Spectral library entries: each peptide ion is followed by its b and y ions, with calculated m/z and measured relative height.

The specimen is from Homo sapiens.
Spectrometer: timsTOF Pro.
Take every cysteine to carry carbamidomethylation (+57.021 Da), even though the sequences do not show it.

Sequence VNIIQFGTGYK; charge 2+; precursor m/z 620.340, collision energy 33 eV
525.267 [100] <y5>
913.478 [88] <y8>
1026.562 [54] <y9>
327.203 [52] <b3>
800.394 [44] <y7>
672.335 [42] <y6>
568.345 [35] <b5>
367.198 [30] <y3>
468.245 [27] <y4>

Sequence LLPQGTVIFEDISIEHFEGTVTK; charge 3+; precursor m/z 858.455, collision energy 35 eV
1061.539 [100] <y19^2+>
1174.094 [97] <y21^2+>
932.970 [93] <y16^2+>
1160.595 [75] <y10>
1047.510 [75] <y9>
509.308 [74] <b5>
452.287 [60] <b4>

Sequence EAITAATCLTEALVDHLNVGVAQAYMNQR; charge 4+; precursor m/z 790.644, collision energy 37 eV
711.324 [100] <y5>
910.420 [97] <y7>
548.261 [87] <y4>
782.361 [52] <y6>
1080.526 [52] <y9>
1032.503 [52] <b10>
417.220 [50] <y3>
1040.523 [50] <b20^2+>
1171.600 [47] <y21^2+>
1012.012 [47] <b19^2+>
658.341 [45] <b7>
1115.058 [45] <y20^2+>
1064.534 [43] <y19^2+>
557.293 [41] <b6>
486.256 [40] <b5>
981.457 [39] <y8>
1350.658 [34] <y12>
1137.547 [33] <y10>
415.219 [31] <b4>
303.178 [27] <y2>
1000.013 [25] <y18^2+>
1302.139 [24] <y23^2+>
1225.123 [22] <b24^2+>
818.371 [5] <b8>

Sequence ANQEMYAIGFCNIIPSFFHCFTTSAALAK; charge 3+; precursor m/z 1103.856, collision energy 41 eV
1166.566 [100] <y20^2+>
842.911 [89] <y15^2+>
1195.077 [78] <y21^2+>
808.329 [69] <b7>
978.435 [66] <b9>
899.453 [65] <y16^2+>
1093.032 [64] <y19^2+>
560.340 [60] <y6>
574.229 [54] <b5>
443.188 [52] <b4>
1251.619 [50] <y22^2+>
909.504 [33] <y9>
737.292 [23] <b6>
921.413 [17] <b8>

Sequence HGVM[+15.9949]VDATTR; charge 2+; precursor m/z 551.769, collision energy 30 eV
441.191 [100] <b4>
965.472 [100] <y9>
908.451 [80] <y8>
809.382 [65] <y7>
563.278 [61] <y5>
827.372 [53] <b8>

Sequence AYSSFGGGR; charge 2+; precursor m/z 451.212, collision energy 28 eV
667.316 [100] <y7>
346.183 [72] <y4>
289.162 [54] <y3>
235.108 [52] <b2>
830.379 [42] <y8>
580.284 [35] <y6>
493.252 [33] <y5>

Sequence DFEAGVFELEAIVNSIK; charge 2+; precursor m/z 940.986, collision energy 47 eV
1418.789 [100] <y13>
744.461 [97] <y7>
560.340 [92] <y5>
673.424 [71] <y6>
461.272 [69] <y4>
263.103 [64] <b2>
392.145 [59] <b3>
766.341 [57] <b7>
520.204 [53] <b5>
347.229 [52] <y3>
463.182 [51] <b4>
1489.826 [47] <y14>
619.272 [42] <b6>
873.504 [42] <y8>
1115.631 [42] <y10>
895.383 [37] <b8>
986.588 [37] <y9>
1262.699 [35] <y11>

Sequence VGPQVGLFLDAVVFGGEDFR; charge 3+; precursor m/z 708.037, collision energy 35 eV
827.368 [100] <y7>
680.300 [51] <y6>
623.278 [48] <y5>
651.382 [46] <b7>
798.451 [44] <b8>
1295.736 [35] <b13>
926.437 [32] <y8>
1196.667 [30] <b12>
382.208 [27] <b4>
1025.505 [27] <y9>
566.257 [26] <y4>
1026.562 [26] <b10>
911.535 [20] <b9>
1096.542 [16] <y10>
1097.599 [14] <b11>

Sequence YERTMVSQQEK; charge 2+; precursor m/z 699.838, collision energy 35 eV
619.305 [100] <y5>
718.373 [85] <y6>
293.113 [52] <b2>
950.461 [41] <y8>
849.413 [34] <y7>

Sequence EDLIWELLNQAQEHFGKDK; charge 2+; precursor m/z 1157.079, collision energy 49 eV
358.161 [100] <b3>
1187.580 [78] <y10>
1301.623 [72] <y11>
594.325 [67] <y5>
657.324 [63] <b5>
899.451 [62] <b7>
1059.522 [56] <y9>
1254.636 [40] <b10>
471.245 [33] <b4>
860.426 [32] <y7>
1527.791 [32] <y13>
786.367 [8] <b6>